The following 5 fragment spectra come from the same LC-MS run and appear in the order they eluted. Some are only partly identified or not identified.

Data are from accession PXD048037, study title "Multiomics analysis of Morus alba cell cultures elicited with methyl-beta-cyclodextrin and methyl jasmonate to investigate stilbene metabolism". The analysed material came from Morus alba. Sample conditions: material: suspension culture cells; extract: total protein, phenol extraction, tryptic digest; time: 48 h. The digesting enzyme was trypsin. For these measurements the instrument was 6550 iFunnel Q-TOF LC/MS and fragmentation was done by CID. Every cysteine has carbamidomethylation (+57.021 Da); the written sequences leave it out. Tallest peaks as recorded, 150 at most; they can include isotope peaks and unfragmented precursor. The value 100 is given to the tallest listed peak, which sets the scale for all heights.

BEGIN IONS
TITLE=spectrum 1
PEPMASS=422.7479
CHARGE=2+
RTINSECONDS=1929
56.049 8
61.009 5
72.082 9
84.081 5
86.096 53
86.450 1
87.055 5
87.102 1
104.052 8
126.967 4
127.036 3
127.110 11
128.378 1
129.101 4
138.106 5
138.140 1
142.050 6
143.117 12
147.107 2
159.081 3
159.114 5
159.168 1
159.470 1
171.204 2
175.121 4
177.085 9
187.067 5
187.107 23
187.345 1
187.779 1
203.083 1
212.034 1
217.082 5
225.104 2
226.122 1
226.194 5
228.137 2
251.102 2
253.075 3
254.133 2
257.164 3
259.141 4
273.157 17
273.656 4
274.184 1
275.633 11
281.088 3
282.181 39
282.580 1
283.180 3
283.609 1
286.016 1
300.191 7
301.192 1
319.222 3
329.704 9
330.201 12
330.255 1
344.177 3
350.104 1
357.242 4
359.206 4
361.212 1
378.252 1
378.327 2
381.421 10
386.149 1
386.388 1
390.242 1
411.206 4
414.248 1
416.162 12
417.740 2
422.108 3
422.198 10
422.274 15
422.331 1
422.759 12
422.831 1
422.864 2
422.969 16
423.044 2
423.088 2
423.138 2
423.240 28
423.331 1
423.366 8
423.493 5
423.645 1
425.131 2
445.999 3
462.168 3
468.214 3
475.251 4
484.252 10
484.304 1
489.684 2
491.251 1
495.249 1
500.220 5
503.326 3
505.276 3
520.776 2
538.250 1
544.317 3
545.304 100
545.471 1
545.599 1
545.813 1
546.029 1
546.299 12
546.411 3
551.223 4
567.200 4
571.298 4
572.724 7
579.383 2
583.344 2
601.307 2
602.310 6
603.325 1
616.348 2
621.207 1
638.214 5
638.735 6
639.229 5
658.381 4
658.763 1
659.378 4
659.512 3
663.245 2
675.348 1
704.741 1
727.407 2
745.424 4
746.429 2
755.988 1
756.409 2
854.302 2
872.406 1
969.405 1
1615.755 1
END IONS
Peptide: VSIPSSVR (unlikely)
Peak identities: 175.12 is y1, 274.18 is y2, 361.21 is y3, 545.30 is y5, 273.16 is y5^2+, 658.38 is y6, 329.70 is y6^2+, 745.42 is y7, 187.11 is b2, 300.19 is b3, 571.30 is b6, 257.16 is y2-NH3, 727.41 is y7-H2O, 282.18 is b3-H2O, 159.11 is a2, 72.08 is imm V, 86.10 is imm L/I, 273.66 is y5^2+ isotope, 301.19 is b3 isotope, 746.43 is y7 isotope

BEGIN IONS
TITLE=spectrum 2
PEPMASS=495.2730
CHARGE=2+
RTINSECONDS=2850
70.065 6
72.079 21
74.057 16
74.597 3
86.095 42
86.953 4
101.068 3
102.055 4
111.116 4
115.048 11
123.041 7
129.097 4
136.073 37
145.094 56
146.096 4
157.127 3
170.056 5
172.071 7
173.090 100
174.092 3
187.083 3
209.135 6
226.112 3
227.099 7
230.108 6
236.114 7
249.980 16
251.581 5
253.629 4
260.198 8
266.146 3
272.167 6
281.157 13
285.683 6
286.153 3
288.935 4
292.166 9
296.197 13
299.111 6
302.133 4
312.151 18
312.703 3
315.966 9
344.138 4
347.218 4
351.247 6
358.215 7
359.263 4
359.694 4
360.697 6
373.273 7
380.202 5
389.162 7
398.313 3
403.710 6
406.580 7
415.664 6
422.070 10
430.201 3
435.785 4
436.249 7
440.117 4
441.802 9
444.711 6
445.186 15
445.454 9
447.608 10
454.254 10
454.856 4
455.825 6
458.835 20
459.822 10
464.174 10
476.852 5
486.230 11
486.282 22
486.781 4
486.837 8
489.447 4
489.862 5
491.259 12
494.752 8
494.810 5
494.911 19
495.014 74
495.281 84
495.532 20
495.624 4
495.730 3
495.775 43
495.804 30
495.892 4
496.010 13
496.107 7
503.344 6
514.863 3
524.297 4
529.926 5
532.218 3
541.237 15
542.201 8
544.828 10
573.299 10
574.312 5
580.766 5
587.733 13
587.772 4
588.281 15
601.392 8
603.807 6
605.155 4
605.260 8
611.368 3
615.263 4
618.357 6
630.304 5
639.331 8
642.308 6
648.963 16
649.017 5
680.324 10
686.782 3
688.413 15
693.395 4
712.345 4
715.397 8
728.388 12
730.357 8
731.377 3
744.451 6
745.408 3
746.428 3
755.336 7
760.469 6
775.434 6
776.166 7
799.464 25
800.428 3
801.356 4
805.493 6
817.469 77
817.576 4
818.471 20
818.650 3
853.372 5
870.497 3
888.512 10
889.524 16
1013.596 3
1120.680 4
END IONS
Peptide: none found

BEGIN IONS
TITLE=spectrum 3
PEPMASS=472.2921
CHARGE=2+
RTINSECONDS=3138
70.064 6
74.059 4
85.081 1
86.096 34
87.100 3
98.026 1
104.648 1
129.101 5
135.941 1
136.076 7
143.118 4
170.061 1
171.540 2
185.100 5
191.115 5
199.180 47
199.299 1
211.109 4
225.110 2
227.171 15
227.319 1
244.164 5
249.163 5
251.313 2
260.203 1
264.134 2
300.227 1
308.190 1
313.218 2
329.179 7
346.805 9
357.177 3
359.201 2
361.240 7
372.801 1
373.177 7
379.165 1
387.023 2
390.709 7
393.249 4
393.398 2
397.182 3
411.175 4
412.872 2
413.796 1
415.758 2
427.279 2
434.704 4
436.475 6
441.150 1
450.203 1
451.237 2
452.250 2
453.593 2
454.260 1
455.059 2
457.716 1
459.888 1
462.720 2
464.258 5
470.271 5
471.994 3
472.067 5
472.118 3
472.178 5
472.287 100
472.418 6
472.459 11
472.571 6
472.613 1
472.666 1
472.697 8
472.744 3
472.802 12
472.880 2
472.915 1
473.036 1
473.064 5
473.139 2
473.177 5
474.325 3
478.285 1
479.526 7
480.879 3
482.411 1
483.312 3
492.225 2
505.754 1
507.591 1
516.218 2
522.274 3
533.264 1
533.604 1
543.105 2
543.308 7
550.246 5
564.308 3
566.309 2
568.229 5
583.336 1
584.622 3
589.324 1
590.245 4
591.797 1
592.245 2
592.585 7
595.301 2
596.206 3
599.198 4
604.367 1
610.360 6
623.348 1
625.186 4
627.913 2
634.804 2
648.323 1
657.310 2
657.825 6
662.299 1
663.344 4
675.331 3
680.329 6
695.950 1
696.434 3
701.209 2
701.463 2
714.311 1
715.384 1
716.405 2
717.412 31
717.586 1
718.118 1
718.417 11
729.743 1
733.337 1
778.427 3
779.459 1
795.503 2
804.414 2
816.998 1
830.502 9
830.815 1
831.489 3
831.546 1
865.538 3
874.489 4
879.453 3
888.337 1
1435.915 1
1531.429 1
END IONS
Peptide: IINELITK (unlikely); or LLNELLTK (unlikely)
Leucine and isoleucine cannot be told apart here.
Peak identities for the leading candidate: 361.24 is y3, 474.33 is y4, 717.41 is y6, 830.50 is y7, 415.76 is y7^2+, 227.17 is b2, 583.34 is b5, 696.43 is b6, 129.10 is y1-H2O, 452.25 is b4-H2O, 566.31 is b5-NH3, 779.46 is b7-H2O, 199.18 is a2, 313.22 is a3, 357.18 is internal INE, 74.06 is imm T, 86.10 is imm L/I, 87.10 is imm L/I isotope, 718.42 is y6 isotope

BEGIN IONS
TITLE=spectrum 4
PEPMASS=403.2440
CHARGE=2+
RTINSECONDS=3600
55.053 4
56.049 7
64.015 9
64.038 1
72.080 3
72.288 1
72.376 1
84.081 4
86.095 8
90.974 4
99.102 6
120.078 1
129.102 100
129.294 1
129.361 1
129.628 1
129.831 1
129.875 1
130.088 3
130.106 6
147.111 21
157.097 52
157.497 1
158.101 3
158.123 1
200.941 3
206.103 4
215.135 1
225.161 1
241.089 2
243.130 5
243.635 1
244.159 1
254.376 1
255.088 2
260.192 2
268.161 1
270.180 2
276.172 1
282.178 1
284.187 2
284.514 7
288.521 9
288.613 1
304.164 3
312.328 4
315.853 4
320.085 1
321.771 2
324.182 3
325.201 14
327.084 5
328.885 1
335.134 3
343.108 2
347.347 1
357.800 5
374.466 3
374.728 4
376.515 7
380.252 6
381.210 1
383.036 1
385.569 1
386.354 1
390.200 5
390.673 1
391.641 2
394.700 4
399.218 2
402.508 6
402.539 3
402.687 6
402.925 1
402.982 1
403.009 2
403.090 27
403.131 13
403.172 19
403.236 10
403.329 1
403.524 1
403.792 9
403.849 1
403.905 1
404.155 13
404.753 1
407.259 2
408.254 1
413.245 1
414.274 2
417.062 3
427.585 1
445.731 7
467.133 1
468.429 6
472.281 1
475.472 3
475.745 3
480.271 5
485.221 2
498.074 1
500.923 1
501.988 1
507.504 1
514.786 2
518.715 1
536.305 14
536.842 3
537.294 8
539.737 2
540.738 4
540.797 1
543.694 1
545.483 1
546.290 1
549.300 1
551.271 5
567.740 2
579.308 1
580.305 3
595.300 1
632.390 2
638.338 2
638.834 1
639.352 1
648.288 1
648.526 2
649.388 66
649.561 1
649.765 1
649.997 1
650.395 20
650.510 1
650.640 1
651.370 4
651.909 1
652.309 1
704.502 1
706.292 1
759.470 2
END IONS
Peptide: GVLEFIK (likely)
Peak identities: 147.11 is y1, 260.19 is y2, 407.26 is y3, 536.31 is y4, 649.39 is y5, 325.20 is y5^2+, 374.73 is y6^2+, 157.10 is b2, 270.18 is b3, 399.22 is b4, 546.29 is b5, 130.09 is y1-NH3, 381.21 is b4-H2O, 129.10 is a2, 243.13 is internal LE, 390.20 is internal LEF, 72.08 is imm V, 84.08 is imm K-NH3, 86.10 is imm L/I, 120.08 is imm F, 158.10 is b2 isotope

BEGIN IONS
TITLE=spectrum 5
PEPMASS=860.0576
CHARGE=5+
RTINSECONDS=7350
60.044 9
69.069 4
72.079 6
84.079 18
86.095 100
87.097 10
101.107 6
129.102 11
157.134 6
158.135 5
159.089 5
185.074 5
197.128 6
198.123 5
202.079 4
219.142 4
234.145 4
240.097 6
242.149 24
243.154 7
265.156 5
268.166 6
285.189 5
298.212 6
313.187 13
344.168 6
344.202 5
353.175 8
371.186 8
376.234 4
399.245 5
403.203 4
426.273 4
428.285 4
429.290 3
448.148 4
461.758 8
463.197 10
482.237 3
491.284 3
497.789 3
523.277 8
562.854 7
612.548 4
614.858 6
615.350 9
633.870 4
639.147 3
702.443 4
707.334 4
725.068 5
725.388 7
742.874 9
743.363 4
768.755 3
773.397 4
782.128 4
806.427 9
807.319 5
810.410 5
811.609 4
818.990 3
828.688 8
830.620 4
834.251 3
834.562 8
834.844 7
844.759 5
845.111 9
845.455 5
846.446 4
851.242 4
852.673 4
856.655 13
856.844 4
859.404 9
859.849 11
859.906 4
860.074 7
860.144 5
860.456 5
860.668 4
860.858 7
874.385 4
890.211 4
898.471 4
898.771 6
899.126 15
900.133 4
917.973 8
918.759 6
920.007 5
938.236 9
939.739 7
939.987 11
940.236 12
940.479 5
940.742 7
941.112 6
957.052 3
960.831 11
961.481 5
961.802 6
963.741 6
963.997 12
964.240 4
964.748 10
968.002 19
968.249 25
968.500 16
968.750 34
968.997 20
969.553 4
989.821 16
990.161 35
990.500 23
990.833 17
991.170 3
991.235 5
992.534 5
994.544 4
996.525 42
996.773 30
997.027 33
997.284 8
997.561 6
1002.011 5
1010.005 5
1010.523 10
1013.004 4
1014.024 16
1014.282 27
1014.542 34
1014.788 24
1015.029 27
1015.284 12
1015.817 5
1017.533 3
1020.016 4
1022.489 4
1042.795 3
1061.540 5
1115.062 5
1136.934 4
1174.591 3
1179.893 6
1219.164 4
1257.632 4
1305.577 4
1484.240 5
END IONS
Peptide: no confident match